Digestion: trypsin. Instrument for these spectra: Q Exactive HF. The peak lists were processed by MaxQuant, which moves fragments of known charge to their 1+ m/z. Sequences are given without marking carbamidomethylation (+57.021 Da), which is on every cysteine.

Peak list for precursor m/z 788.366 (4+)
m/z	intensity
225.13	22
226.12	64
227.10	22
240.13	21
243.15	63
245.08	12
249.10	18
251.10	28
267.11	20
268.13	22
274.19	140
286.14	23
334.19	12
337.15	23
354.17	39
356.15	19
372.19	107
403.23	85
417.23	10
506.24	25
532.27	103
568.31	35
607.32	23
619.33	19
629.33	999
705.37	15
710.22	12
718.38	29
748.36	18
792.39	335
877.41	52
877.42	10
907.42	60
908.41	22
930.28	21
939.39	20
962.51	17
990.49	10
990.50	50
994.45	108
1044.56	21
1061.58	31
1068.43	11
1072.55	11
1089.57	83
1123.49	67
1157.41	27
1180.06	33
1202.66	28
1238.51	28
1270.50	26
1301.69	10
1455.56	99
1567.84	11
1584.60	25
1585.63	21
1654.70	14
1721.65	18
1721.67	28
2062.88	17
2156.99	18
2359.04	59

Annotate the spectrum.
m/z 274.19: y2
m/z 403.23: y3
m/z 532.27: y4
m/z 629.33: y5
m/z 792.39: y6
m/z 907.42: y7
m/z 994.45: y8
m/z 1123.49: y9
m/z 1238.51: y10
m/z 1455.56: y12
m/z 1584.60: y13
m/z 1721.67: y14
m/z 243.15: b2
m/z 372.19: b3
m/z 568.31: b5
m/z 705.37: b6
m/z 877.41: b8
m/z 990.50: b9
m/z 1089.57: b10
m/z 1202.66: b11
m/z 2156.99: b19
m/z 2359.04: b21
m/z 225.13: b2-H2O
m/z 226.12: b2-NH3
m/z 354.17: b3-H2O
m/z 1072.55: b10-NH3
m/z 962.51: a9
m/z 1061.58: a10
m/z 227.10: internal-EP
m/z 245.08: internal-DE
m/z 249.10: internal-HE-H2O
m/z 267.11: internal-HE
m/z 286.14: internal-GDL
m/z 334.19: internal-PVH
m/z 356.15: internal-PEE
m/z 506.24: internal-PVHGD

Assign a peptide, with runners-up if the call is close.
NKEPVHGDLVLVQHEGCDESDYPEEVR
How sure: secure

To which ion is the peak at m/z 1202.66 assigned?
The peak at m/z 1202.66 is assigned to b11, which represents the first 11 residues (NKEPVHGDLVL), charge 1+.

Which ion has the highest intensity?
You are looking at y5 at m/z 629.33, which corresponds to the last 5 residues (PEEVR), charge 1+.